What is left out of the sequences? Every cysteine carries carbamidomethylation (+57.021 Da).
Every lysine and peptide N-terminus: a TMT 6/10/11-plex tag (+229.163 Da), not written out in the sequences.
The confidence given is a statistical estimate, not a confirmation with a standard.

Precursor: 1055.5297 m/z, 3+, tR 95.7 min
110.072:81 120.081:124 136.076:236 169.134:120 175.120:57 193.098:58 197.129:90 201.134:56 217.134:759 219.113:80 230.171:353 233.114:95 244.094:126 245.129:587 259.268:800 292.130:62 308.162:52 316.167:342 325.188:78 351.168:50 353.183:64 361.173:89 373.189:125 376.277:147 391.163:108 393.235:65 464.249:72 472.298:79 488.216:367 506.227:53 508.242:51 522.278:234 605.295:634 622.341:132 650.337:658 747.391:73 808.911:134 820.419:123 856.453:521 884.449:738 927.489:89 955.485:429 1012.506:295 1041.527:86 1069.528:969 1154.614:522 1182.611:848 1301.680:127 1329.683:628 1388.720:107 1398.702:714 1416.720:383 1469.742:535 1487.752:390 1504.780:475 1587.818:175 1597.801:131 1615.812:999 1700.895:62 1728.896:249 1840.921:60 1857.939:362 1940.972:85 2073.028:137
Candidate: YEQPHAGGLFSAQLETGGYQPVPFAGDV (confidence 90%)
Elemental formula: C142[13C]4H211N34[15N]O44; Calculated mass: 3163.5454 Da; Explained intensity: 87%; Source protein: Putative sugar lactone lactonase YvrE (yvrE, O34940); Position in protein: 265-292; Protein's organism: Bacillus subtilis
Peak labels: {"b13": 1615.812, "b8": 1069.528, "b9": 1182.611, "int. PF-CO": 217.134, "b5": 884.449, "b11-H2O": 1398.702, "b3": 650.337, "y6": 605.295, "b10": 1329.683, "int. PF": 245.129, "b12-H2O": 1469.742, "a9": 1154.614, "a5": 856.453, "b6": 955.485, "b12": 1487.752, "b11": 1416.720, "int. PFAGD": 488.216, "b15": 1857.939, "whole tag": 230.171, "int. PFA": 316.167, "b7": 1012.506, "b14": 1728.896, "Imm-Y": 136.076, "b2": 522.278, "a13": 1587.818, "b18": 2073.028, "a3": 622.341, "b13-H2O": 1597.801, "a10": 1301.680, "int. AGD": 244.094, "int. PFAG": 373.189, "Imm-F": 120.081, "int. PV-CO": 169.134, "int. FAGD": 391.163, "a11": 1388.720, "y2": 233.114, "int. PV": 197.129, "y4": 361.173, "a6": 927.489, "b16-H2O": 1940.972, "Imm-H": 110.072, "int. FA": 219.113, "int. QPV": 325.188, "b4": 747.391, "b1": 393.235, "a14": 1700.895, "int. YQ": 292.130, "b15-NH3": 1840.921, "y5": 508.242}

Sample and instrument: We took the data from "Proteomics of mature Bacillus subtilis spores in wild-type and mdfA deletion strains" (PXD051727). The sample originates from Bacillus subtilis PY79. Conditions of this sample: strain: PY79; material: mature spores; extract: high pH reversed-phase peptide fraction; fraction: 3. The proteins underwent trypsin digestion. Spectra from Orbitrap Fusion.